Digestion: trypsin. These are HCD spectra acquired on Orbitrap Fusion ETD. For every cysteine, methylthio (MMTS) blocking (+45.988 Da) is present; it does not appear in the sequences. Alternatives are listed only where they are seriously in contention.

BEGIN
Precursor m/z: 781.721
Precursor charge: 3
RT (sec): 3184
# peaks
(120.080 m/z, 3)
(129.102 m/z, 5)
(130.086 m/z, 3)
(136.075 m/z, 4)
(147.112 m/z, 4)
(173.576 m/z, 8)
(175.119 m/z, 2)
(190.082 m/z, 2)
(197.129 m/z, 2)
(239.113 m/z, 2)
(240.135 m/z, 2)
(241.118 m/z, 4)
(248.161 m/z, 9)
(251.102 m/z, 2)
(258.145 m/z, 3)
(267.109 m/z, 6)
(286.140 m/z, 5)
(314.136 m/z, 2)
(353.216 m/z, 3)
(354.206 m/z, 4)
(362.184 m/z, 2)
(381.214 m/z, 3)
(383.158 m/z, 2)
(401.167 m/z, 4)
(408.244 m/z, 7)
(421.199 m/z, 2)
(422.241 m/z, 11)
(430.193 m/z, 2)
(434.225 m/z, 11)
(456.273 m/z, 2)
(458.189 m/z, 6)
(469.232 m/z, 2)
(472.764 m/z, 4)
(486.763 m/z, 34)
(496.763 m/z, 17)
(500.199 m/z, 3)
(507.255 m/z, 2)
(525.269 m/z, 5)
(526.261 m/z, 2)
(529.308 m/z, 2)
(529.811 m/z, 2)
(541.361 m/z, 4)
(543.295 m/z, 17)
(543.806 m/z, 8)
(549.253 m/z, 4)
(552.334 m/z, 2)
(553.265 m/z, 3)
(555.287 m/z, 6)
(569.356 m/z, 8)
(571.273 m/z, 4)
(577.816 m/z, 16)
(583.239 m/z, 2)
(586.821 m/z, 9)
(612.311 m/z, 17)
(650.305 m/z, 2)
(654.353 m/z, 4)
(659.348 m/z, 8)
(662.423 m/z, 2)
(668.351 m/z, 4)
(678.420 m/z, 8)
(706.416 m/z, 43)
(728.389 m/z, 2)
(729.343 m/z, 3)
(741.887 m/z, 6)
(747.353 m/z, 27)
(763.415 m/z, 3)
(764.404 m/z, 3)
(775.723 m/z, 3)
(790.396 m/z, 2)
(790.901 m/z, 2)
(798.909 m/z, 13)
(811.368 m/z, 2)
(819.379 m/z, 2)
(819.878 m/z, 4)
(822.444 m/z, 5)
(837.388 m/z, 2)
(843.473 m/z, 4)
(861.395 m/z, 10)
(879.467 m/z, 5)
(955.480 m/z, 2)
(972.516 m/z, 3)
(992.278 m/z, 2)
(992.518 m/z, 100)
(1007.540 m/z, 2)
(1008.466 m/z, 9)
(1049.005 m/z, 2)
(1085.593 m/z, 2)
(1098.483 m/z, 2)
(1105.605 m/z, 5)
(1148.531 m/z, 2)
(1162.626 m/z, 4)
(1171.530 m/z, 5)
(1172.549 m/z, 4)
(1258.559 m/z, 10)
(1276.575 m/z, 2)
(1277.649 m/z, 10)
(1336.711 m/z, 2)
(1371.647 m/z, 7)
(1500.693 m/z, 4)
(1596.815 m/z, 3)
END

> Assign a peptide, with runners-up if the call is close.
#1 RLWLHHELSYFNPTDGETK	0.99

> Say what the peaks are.
147.112 [y1], 248.161 [y2], 434.225 [y4], 549.253 [y5], 650.305 [y6], 747.353 [y7], 861.395 [y8], 1008.466 [y9], 1171.530 [y10], 1258.559 [y11], 1371.647 [y12], 1500.693 [y13], 819.379 [y14 2+], 456.273 [b3], 569.356 [b4], 706.416 [b5], 843.473 [b6], 422.241 [b6 2+], 972.516 [b7], 486.763 [b7 2+], 1085.593 [b8], 586.821 [b9 2+], 668.351 [b10 2+], 741.887 [b11 2+], 1596.815 [b12], 798.909 [b12 2+], 955.480 [b15 2+], 129.102 [y1-H2O], 130.086 [y1-NH3], 729.343 [y7-H2O], 552.334 [b4-NH3], 577.816 [b9-H2O 2+], 659.348 [b10-H2O 2+], 790.396 [b12-NH3 2+], 541.361 [a4], 678.420 [a5], 775.723 [parent-H2O 3+], 239.113 [int(HE-CO)], 251.102 [int(SY)], 267.109 [int(HE)], 314.136 [int(PTD)], 500.199 [int(PTDGE)], 120.080 [F immonium], 136.075 [Y immonium], 790.901 [b12-NH3 2+ M+1], 819.878 [y14 2+ M+1]

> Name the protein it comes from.
Androgen-binding protein (Scgb2b3, D2XZ38), residues 40 to 58; number of other genes with the same peptide: 1.